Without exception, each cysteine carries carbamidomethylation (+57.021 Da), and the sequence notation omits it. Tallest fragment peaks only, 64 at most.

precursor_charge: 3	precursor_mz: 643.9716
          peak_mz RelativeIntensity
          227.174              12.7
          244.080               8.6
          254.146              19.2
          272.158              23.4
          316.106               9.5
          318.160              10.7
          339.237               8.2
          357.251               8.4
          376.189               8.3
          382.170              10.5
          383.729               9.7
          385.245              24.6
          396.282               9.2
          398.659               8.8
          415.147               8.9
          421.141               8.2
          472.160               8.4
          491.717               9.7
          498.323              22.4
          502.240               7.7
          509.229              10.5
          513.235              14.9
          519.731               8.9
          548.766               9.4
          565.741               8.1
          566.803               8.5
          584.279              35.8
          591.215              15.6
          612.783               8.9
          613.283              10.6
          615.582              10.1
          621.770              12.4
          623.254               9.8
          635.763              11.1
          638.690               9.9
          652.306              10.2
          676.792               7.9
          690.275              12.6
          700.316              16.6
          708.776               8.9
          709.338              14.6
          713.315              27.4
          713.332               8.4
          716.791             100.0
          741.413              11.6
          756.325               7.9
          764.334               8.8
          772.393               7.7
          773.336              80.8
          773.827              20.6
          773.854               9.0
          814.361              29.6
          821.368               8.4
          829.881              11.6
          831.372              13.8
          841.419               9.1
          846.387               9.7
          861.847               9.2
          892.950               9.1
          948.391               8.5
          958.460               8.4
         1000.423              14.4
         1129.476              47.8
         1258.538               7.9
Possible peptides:
1. GTILISSEEGETEANN[Deamidated]HK | 60%
2. GTILISSEEGETEAN[Deamidated]NHK | 35%
These differ only in where the modification sits.
Source protein: SUMO-activating enzyme subunit 2 (UBA2, Q9UBT2); Taxon: Homo sapiens
Fragment annotation (first sequence): y13(2+) = 716.791, y14(2+) = 773.336, y10 = 1129.476, y5 = 584.279, y7 = 814.361, y6 = 713.315, b4 = 385.245, b3 = 272.158, b5 = 498.323, b3-18 = 254.146, y4 = 513.235, y9 = 1000.423, int(IL) = 227.174, y15(2+) = 829.881, y3-17 = 382.170, y9-18(2+) = 491.717, y14-18(2+) = 764.334, a4 = 357.251, y15-17(2+) = 821.368, y11 = 1258.538

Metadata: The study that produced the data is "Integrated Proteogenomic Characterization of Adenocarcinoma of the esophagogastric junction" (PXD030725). Source species: Homo sapiens. Sample details: material: esophagogastric junction tissue. Proteins were digested with trypsin. Data were collected on autoflex.